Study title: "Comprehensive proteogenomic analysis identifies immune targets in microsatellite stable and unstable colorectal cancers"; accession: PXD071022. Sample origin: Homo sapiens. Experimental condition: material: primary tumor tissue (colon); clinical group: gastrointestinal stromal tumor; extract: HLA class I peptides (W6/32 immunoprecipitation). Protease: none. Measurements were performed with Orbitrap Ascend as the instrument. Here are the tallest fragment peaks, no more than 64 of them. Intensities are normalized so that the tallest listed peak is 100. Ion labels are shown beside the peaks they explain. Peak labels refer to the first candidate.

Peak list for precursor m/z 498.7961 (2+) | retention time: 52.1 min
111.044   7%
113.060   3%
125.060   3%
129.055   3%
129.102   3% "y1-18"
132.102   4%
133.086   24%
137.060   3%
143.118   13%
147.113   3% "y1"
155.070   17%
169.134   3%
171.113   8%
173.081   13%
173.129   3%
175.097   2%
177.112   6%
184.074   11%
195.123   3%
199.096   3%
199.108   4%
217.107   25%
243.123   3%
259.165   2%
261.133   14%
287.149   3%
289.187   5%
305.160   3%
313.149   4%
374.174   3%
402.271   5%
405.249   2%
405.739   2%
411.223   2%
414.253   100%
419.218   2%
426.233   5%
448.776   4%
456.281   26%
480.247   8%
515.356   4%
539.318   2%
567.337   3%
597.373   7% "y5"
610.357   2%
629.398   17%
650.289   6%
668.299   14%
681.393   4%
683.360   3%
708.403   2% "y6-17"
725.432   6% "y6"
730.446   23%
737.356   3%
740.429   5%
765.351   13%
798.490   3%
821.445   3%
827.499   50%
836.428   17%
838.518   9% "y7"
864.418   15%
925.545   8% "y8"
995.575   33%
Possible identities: {"ASLQSIIHK": "90%"}
Modified residues: none; Bonds covered: 5 of 8; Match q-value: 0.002; Organism: Homo sapiens; Measured neutral mass: 995.578 Da